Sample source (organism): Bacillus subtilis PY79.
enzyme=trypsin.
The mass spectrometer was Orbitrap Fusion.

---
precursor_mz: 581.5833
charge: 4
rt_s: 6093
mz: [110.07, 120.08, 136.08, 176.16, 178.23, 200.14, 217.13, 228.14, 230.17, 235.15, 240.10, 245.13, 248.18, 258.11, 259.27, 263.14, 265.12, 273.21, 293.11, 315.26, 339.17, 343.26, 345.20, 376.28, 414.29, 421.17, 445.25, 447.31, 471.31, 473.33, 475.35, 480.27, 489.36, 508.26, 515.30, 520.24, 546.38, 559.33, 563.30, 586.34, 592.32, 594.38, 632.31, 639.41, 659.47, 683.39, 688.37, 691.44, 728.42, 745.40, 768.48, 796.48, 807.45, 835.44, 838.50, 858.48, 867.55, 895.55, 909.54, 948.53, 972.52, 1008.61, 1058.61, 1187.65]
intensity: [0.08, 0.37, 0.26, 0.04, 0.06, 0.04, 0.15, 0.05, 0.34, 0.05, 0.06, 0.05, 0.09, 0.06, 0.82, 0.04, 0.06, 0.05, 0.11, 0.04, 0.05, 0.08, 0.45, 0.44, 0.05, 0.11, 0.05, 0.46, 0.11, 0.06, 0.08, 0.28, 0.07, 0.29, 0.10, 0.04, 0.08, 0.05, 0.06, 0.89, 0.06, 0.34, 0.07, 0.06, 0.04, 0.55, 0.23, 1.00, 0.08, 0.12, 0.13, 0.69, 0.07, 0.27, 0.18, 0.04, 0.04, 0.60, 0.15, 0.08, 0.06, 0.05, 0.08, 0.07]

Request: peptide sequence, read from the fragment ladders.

The precursor has m/z 581.5833 and charge 4+, which gives a neutral mass of 2322.304 Da.

y-ion series, C-terminus onward, starting at 19.018 (water plus a proton):
y1 376.28: +357.26 = K(+229.16)
y2 447.31: +71.03 = A
y3 594.38: +147.07 = F
y4 691.44: +97.06 = P
y5 838.50: +147.06 = F
y6 909.54: +71.04 = A
y7 1008.61: +99.07 = V
Final y -> MH+: 1314.70 = a gap, not read here

b series, N-terminal residue first, counted from a proton (1.007):
b1 343.26: +342.25 = L/I with the terminal +229.16
b2 414.29: +71.03 = A
b3 471.31: +57.02 = G
b4 586.34: +115.03 = D
b5 683.39: +97.05 = P
b6 796.48: +113.09 = L/I
b7 895.55: +99.07 = V
b8 1058.61: +163.06 = Y
b9 1187.65: +129.04 = E

Joining the ladders at b 1187.65 and y 1008.61: 128.06 = Q

Sequence matched: (tmt)-LAGDPIVYEQVAFPFAK(tmt) (theoretical mass 2322.303 Da). The masses do not tell L from I, so that choice is not read from the ladders.

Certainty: 0.99
Assigned peaks: 120.08 imm. F; 136.08 imm. Y; 200.14 int(QV-CO); 217.13 int(FP-CO); 228.14 int(QV); 230.17 tag ion; 235.15 int(VY-CO); 240.10 int(EQ-H2O); 245.13 int(FP); 258.11 int(EQ); 263.14 int(VY); 265.12 int(YE-CO); 293.11 int(YE); 315.26 a1; 343.26 b1; 376.28 y1; 414.29 b2; 421.17 int(YEQ); 447.31 y2; 471.31 b3; 520.24 int(VYEQ); 586.34 b4; 594.38 y3; 683.39 b5; 691.44 y4; 768.48 a6; 796.48 b6; 838.50 y5; 867.55 a7; 895.55 b7; 909.54 y6; 1008.61 y7; 1058.61 b8; 1187.65 b9
Probably co-isolated: (tmt)-DTDAILNLLAVK(tmt) (3+, m/z 582.03): 475.35 y2; 546.38 y3; 632.31 b4; 659.47 y4; 745.40 b5; 858.48 b6; 972.52 b7